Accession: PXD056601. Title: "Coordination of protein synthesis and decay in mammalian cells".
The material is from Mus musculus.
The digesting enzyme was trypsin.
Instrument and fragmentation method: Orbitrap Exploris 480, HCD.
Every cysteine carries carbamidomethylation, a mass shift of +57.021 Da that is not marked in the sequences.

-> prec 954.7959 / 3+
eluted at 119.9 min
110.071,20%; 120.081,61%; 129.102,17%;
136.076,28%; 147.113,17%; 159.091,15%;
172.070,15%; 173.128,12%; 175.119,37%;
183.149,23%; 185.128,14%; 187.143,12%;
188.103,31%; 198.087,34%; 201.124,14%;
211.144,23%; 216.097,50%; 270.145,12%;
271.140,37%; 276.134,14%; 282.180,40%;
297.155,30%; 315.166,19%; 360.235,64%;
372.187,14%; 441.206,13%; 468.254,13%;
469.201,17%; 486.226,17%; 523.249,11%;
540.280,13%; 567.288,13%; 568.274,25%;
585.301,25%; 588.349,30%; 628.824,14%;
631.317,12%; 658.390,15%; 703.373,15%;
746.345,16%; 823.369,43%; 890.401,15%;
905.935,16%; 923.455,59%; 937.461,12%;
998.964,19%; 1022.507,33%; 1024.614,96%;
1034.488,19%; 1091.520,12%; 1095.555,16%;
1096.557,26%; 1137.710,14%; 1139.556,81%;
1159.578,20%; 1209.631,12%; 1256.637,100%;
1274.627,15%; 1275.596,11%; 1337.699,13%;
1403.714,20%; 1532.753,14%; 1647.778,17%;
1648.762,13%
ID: NTVGNVPLAWYDEFPHVGYDLDGKR - 99%
Mods: none | Matched intensity: 73% | Bond coverage: 19 of 24 | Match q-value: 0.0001 | Protein: Ribosome biogenesis protein BOP1 (Bop1, P97452) | Species: Mus musculus
Peak identities: 110.071: Imm-H, 120.081: Imm-F, 136.076: Imm-Y, 159.091: Imm-W, 172.070: int(GN), 173.128: int(TV-CO), 175.119: y1, 183.149: int(PL-CO), 185.128: int(LA), 188.103: a2, 198.087: b2-H2O, 201.124: int(TV), 211.144: int(PL), 216.097: b2, 271.140: int(VGN), 282.180: int(PLA), 297.155: b3-H2O, 315.166: b3, 360.235: y3, 372.187: b4, 469.201: b5-NH3, 486.226: b5, 567.288: b6-H2O, 568.274: b6-NH3, 585.301: b6, 588.349: y5, 628.824: y11 2+, 703.373: y6, 746.345: int(PLAWYD), 905.935: y15 2+, 923.455: y8, 998.964: b18 2+, 1022.507: y9, 1034.488: y17 2+, 1139.556: y19 2+, 1159.578: y10, 1256.637: y11, 1274.627: y22 2+, 1403.714: y12, 1532.753: y13, 1647.778: y14